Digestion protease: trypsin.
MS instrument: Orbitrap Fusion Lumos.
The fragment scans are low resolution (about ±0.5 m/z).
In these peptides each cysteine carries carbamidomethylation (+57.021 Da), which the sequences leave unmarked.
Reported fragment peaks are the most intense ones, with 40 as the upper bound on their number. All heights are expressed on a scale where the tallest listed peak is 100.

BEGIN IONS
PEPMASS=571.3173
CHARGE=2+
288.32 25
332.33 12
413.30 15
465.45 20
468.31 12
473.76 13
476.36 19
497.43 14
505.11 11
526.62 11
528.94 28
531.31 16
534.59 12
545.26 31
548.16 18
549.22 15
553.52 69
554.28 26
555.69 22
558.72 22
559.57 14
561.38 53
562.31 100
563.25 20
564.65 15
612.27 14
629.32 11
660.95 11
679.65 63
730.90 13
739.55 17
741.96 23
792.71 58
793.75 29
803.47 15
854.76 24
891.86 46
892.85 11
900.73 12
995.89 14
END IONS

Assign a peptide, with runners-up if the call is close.
YSVLLYDLR (confidence 99%)

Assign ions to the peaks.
{"y2": 288.32, "y5": 679.65, "y6": 792.71, "y7": 891.86, "b6": 739.55, "b7": 854.76, "b3-H2O": 332.33, "parent-H2O^2": 562.31, "y6 13C": 793.75, "y7 13C": 892.85}

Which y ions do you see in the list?
y2, y5, y6 and y7.